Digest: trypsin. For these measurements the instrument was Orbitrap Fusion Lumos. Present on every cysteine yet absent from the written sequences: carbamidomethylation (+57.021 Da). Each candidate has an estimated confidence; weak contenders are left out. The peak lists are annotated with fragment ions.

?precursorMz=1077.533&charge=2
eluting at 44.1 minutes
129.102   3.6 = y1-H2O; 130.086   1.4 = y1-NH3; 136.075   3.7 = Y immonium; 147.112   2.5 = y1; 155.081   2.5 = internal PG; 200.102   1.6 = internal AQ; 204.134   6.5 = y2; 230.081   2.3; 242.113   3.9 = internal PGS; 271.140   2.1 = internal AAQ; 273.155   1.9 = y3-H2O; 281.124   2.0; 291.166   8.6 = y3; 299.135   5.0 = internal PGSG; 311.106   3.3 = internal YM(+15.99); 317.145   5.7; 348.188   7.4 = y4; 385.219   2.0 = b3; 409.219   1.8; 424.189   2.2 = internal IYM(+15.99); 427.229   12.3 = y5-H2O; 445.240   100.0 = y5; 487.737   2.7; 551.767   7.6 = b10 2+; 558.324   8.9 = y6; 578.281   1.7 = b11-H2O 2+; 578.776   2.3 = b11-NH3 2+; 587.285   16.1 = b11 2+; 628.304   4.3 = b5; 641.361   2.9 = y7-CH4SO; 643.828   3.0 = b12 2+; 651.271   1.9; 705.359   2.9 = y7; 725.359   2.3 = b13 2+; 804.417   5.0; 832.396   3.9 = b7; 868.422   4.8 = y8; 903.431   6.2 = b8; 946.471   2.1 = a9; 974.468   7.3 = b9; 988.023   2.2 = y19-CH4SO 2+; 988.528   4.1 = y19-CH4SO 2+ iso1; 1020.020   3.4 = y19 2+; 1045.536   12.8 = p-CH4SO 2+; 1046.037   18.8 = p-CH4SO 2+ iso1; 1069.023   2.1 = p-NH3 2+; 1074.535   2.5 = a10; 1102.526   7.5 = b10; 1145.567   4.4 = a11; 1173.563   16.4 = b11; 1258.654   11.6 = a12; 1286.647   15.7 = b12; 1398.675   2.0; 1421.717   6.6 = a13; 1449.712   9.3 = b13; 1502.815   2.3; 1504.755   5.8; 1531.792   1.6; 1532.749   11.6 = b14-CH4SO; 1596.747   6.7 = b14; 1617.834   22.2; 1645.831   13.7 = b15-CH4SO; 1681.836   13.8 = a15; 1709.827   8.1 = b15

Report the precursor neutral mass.
2153.051 Da = 2 × (m/z − 1.00728).

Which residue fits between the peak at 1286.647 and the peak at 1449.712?
The gap amounts to 163.065; the matching residue is tyrosine (Y) at residue mass 163.063.

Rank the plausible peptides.
DLRNEGFAAQAIYM(+15.99)IPGSGK (near certain, 99%)

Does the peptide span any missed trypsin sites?
Yes: after R3 (1 in all).